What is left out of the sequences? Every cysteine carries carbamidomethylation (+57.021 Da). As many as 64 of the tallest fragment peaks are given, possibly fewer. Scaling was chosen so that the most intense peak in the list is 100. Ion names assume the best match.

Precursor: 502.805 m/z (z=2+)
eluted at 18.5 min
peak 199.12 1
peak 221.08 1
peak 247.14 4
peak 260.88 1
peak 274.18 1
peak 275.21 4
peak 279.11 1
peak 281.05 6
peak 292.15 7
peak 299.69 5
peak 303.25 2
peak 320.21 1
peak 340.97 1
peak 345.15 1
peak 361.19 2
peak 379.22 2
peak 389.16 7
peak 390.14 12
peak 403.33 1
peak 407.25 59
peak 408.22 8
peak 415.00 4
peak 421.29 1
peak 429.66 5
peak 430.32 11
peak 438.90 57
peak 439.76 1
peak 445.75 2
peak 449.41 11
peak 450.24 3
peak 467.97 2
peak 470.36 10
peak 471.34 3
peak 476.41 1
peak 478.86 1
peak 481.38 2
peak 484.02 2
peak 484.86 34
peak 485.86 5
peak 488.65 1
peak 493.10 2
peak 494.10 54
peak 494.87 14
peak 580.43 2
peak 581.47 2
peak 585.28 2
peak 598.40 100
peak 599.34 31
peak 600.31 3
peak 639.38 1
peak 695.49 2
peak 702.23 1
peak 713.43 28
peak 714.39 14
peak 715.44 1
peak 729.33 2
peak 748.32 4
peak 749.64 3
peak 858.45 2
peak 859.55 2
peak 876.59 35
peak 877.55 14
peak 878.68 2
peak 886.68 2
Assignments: 275.21: b2-NH3; 292.15: b2; 299.69: y5^2; 379.22: a3; 389.16: b3-H2O; 390.14: b3-NH3; 407.25: b3; 408.22: b3+i; 438.90: y7^2; 494.10: prec-H2O^2; 580.43: y5-H2O; 585.28: b5-H2O; 598.40: y5; 599.34: y5+i; 713.43: y6; 714.39: y6+i; 876.59: y7; 877.55: y7+i
Leading candidate: KYDPVVRK
Certainty: 0.99
Mods: none
Molecular formula: C46H77N13O12
Explained intensity: 72%
Cleavages seen: 3 of 7
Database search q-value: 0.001
Order taken from the database: P4-K8

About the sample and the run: Recorded for this sample: organism: Azotobacter chroococcum; strain: NCIMB 8003; material: cells. The proteins underwent trypsin digestion. The instrument was Orbitrap Fusion, and the fragmentation method was CID. Fragment masses are of low resolution, good to about 0.5 m/z.